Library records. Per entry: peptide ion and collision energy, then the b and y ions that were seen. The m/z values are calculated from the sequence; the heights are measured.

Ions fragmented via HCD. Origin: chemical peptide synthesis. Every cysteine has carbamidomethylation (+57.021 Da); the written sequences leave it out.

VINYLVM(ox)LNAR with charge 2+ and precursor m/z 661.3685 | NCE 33
[175.119,13.0] [y(1)]
[213.160,71.0] [b(2)]
[246.156,11.0] [y(2)]
[327.203,80.0] [b(3)]
[360.199,25.0] [y(3)]
[416.739,3.0] [y(7)^2]
[473.283,23.0] [y(4)]
[490.266,31.0] [b(4)]
[498.271,3.0] [y(8)^2]
[620.318,54.0] [y(5)]
[719.387,100.0] [y(6)]
[832.471,74.0] [y(7)]
[995.534,36.0] [y(8)]
[1109.577,63.0] [y(9)]
[1222.661,3.0] [y(10)]

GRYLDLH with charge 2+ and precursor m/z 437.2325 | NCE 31
[156.077,75.0] [y(1)]
[214.130,5.0] [b(2)]
[269.161,21.0] [y(2)]
[377.193,2.0] [b(3)]
[384.188,1.0] [y(3)]
[490.277,3.0] [b(4)]
[497.272,2.0] [y(4)]
[605.304,100.0] [b(5)]
[660.335,2.0] [y(5)]
[718.388,17.0] [b(6)]

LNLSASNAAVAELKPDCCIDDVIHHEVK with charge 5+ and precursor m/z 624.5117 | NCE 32
[147.113,36.2] [y(1)]
[228.134,55.3] [b(2)]
[246.181,25.5] [y(2)]
[326.179,7.4] [y(8)^3]
[341.218,6.4] [b(3)]
[375.224,7.4] [y(3)]
[381.716,5.3] [y(6)^2]
[428.250,7.4] [b(4)]
[431.251,12.8] [y(7)^2]
[488.764,10.6] [y(8)^2]
[499.287,5.3] [b(5)]
[512.283,25.5] [y(4)]
[546.278,9.6] [y(9)^2]
[579.596,4.3] [y(14)^3]
[622.294,16.0] [y(15)^3]
[649.342,33.0] [y(5)]
[659.989,12.8] [y(16)^3]
[682.835,8.5] [y(11)^2]
[700.362,31.9] [b(7)]
[703.003,10.6] [y(17)^3]
[726.682,80.9] [y(18)^3]
[759.705,29.8] [y(19)^3]
[762.426,21.3] [y(6)]
[762.850,10.6] [y(12)^2]
[771.400,38.3] [b(8)]
[783.384,13.8] [y(20)^3]
[820.364,5.3] [y(13)^2]
[842.437,20.2] [b(9)]
[861.494,9.6] [y(7)]
[868.890,100.0] [y(14)^2]
[932.938,19.2] [y(15)^2]
[958.457,4.3] [b(26)^3]
[976.521,11.7] [y(8)]
[989.480,8.5] [y(16)^2]
[1002.487,4.3] [y(27)^3]
[1054.001,8.5] [y(17)^2]
[1089.520,17.0] [y(18)^2]
[1091.548,28.7] [y(9)]
[1174.572,4.3] [y(20)^2]
[1204.632,7.4] [y(10)]
[1736.773,4.3] [y(14)]

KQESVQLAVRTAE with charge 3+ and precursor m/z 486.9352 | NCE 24
[148.060,24.0] [y(1)]
[219.098,4.0] [y(2)]
[286.656,5.0] [b(5)^2]
[288.161,3.0] [y(5)^2]
[320.145,2.0] [y(3)]
[323.680,14.0] [y(6)^2]
[350.685,41.0] [b(6)^2]
[380.222,9.0] [y(7)^2]
[386.203,4.0] [b(3)]
[407.227,20.0] [b(7)^2]
[442.745,10.0] [b(8)^2]
[444.251,7.0] [y(8)^2]
[473.235,18.0] [b(4)]
[476.246,20.0] [y(4)]
[570.330,6.0] [b(10)^2]
[572.304,57.0] [b(5)]
[575.315,82.0] [y(5)]
[620.854,7.0] [b(11)^2]
[646.352,100.0] [y(6)]
[656.373,23.0] [b(12)^2]
[700.362,68.0] [b(6)]
[759.436,67.0] [y(7)]
[813.446,18.0] [b(7)]
[884.484,4.0] [b(8)]
[887.495,4.0] [y(8)]

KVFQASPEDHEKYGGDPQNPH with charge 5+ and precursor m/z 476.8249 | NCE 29
[156.077,36.0] [y(1)]
[228.171,7.0] [b(2)]
[252.152,9.0] [b(4)^2]
[253.130,25.0] [y(2)]
[287.671,4.0] [b(5)^2]
[296.646,27.0] [y(5)^2]
[331.187,5.0] [b(6)^2]
[367.172,10.0] [y(3)]
[375.239,10.0] [b(3)]
[492.712,2.0] [y(9)^2]
[495.231,4.0] [y(4)]
[498.552,2.0] [y(13)^3]
[503.298,17.0] [b(4)]
[541.566,3.0] [y(14)^3]
[556.760,1.0] [y(10)^2]
[570.278,1.0] [b(10)^2]
[573.917,100.0] [y(15)^3]
[574.335,19.0] [b(5)]
[592.284,29.0] [y(5)]
[596.944,8.0] [b(16)^3]
[602.927,21.0] [y(16)^3]
[626.607,5.0] [y(17)^3]
[629.295,5.0] [b(17)^3]
[689.810,4.0] [y(12)^2]
[747.324,5.0] [y(13)^2]
[764.332,3.0] [y(7)]
[811.845,4.0] [y(14)^2]
[821.354,5.0] [y(8)]
[860.372,4.0] [y(15)^2]
[894.913,1.0] [b(16)^2]
[984.417,2.0] [y(9)]

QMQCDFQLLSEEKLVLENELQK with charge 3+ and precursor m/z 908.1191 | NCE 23
[147.113,11.5] [y(1)]
[260.106,26.9] [b(2)]
[275.171,11.5] [y(2)]
[388.165,15.4] [b(3)]
[388.255,7.7] [y(3)]
[548.196,7.7] [b(4)]
[607.361,11.5] [y(10)^2]
[631.341,7.7] [y(5)]
[671.882,11.5] [y(11)^2]
[736.404,11.5] [y(12)^2]
[760.384,26.9] [y(6)]
[779.920,73.1] [y(13)^2]
[836.462,57.7] [y(14)^2]
[873.468,53.9] [y(7)]
[875.911,7.7] [b(14)^2]
[893.004,50.0] [y(15)^2]
[925.445,3.8] [b(15)^2]
[957.033,42.3] [y(16)^2]
[972.536,26.9] [y(8)]
[1030.567,53.9] [y(17)^2]
[1085.620,11.5] [y(9)]
[1088.081,65.4] [y(18)^2]
[1168.096,100.0] [y(19)^2]
[1213.715,11.5] [y(10)]
[1232.125,80.8] [y(20)^2]
[1297.646,7.7] [y(21)^2]
[1342.758,3.8] [y(11)]

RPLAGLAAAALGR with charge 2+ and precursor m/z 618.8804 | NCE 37
[175.119,58.0] [y(1)]
[232.140,9.0] [y(2)]
[254.161,3.0] [b(2)]
[304.698,2.0] [b(6)^2]
[340.216,13.0] [b(7)^2]
[345.224,7.0] [y(3)]
[375.735,29.0] [b(8)^2]
[411.253,20.0] [b(9)^2]
[416.262,7.0] [y(4)]
[438.282,3.0] [b(4)]
[446.772,4.0] [b(10)^2]
[487.299,7.0] [y(5)]
[540.830,8.0] [y(12)^2]
[558.336,11.0] [y(6)]
[608.388,7.0] [b(6)]
[629.373,24.0] [y(7)]
[679.425,18.0] [b(7)]
[742.457,7.0] [y(8)]
[750.462,26.0] [b(8)]
[799.478,26.0] [y(9)]
[821.499,27.0] [b(9)]
[870.516,41.0] [y(10)]
[892.536,46.0] [b(10)]
[983.600,25.0] [y(11)]
[1005.620,10.0] [b(11)]
[1062.642,19.0] [b(12)]
[1080.652,100.0] [y(12)]

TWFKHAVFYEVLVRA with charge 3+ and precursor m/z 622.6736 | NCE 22
[246.156,13.3] [y(2)]
[288.134,60.0] [b(2)]
[345.224,40.0] [y(3)]
[386.200,13.3] [b(6)^2]
[425.245,20.0] [y(7)^2]
[435.735,66.7] [b(7)^2]
[458.309,73.3] [y(4)]
[498.779,20.0] [y(8)^2]
[509.269,73.3] [b(8)^2]
[557.377,80.0] [y(5)]
[590.801,66.7] [b(9)^2]
[652.362,13.3] [y(11)^2]
[655.322,100.0] [b(10)^2]
[686.420,73.3] [y(6)]
[704.856,60.0] [b(11)^2]
[716.409,13.3] [y(12)^2]
[761.398,26.7] [b(12)^2]
[771.394,13.3] [b(6)]
[789.943,86.7] [y(13)^2]
[849.483,60.0] [y(7)]
[870.462,26.7] [b(7)]
[996.551,46.7] [y(8)]
[1017.531,20.0] [b(8)]

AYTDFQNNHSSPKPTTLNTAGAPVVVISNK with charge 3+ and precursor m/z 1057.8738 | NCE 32
[147.113,20.0] [y(1)]
[235.108,56.0] [b(2)]
[261.156,38.0] [y(2)]
[336.155,14.0] [b(3)]
[348.188,100.0] [y(3)]
[451.182,20.0] [b(4)]
[461.272,72.0] [y(4)]
[560.340,50.0] [y(5)]
[578.340,4.0] [y(12)^2]
[598.251,12.0] [b(5)]
[659.409,26.0] [y(6)]
[726.309,8.0] [b(6)]
[840.352,5.0] [b(7)]
[841.478,10.0] [y(17)^2]
[855.530,87.0] [y(8)]
[895.411,6.0] [b(16)^2]
[905.525,4.0] [y(18)^2]
[926.567,15.0] [y(9)]
[951.953,7.0] [b(17)^2]
[954.052,8.0] [y(19)^2]
[983.588,60.0] [y(10)]
[997.568,6.0] [y(20)^2]
[1008.974,10.0] [b(18)^2]
[1054.625,43.0] [y(11)]
[1059.498,3.0] [b(19)^2]
[1091.454,19.0] [b(9)]
[1095.016,7.0] [b(20)^2]
[1123.527,10.0] [b(21)^2]
[1155.673,35.0] [y(12)]
[1159.046,28.0] [b(22)^2]
[1166.635,5.0] [y(23)^2]
[1178.486,21.0] [b(10)]
[1223.656,4.0] [y(24)^2]
[1257.106,13.0] [b(24)^2]
[1265.518,35.0] [b(11)]
[1269.716,36.0] [y(13)]
[1306.641,8.0] [b(25)^2]
[1356.175,4.0] [b(26)^2]
[1362.571,6.0] [b(12)]
[1382.800,9.0] [y(14)]
[1483.848,5.0] [y(15)]
[1490.666,14.0] [b(13)]
[1681.948,7.0] [y(17)]

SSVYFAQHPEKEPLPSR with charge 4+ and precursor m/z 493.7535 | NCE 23
[175.071,16.0] [b(2)]
[180.106,1.0] [y(3)^2]
[274.140,4.0] [b(3)]
[285.174,6.0] [y(5)^2]
[359.204,14.0] [y(3)]
[437.203,1.0] [b(4)]
[463.581,7.0] [y(12)^3]
[512.604,38.0] [y(13)^3]
[526.790,8.0] [y(9)^2]
[566.958,100.0] [y(14)^3]
[569.341,10.0] [y(5)]
[595.320,5.0] [y(10)^2]
[599.981,45.0] [y(15)^3]
[628.992,7.0] [y(16)^3]
[659.349,3.0] [y(11)^2]
[694.868,24.0] [y(12)^2]
[698.383,1.0] [y(6)]
[768.402,28.0] [y(13)^2]
[849.934,6.0] [y(14)^2]

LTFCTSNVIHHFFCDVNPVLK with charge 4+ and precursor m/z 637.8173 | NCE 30
[147.113,46.4] [y(1)]
[215.139,77.4] [b(2)]
[260.197,53.6] [y(2)]
[456.318,70.2] [y(4)]
[570.361,31.0] [y(5)]
[669.429,28.6] [y(6)]
[688.345,29.8] [y(11)^2]
[729.687,39.3] [y(18)^3]
[756.874,70.2] [y(12)^2]
[778.710,42.8] [y(19)^3]
[784.456,31.0] [y(7)]
[812.393,25.0] [y(20)^3]
[813.417,38.1] [y(13)^2]
[862.951,9.5] [y(14)^2]
[919.972,27.4] [y(15)^2]
[940.416,23.8] [b(15)^2]
[944.487,48.8] [y(8)]
[963.488,52.4] [y(16)^2]
[1014.012,100.0] [y(17)^2]
[1091.555,31.0] [y(9)]
[1094.027,57.1] [y(18)^2]
[1238.624,19.0] [y(10)]
[1375.683,20.2] [y(11)]

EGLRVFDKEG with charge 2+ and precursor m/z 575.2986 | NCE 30
[187.071,53.0] [b(2)]
[205.082,10.0] [y(2)]
[333.177,20.0] [y(3)]
[456.257,10.0] [b(4)]
[473.261,12.0] [b(8)^2]
[510.777,15.0] [y(9)^2]
[537.783,100.0] [b(9)^2]
[555.325,12.0] [b(5)]
[702.393,19.0] [b(6)]
[817.420,61.0] [b(7)]
[945.515,41.0] [b(8)]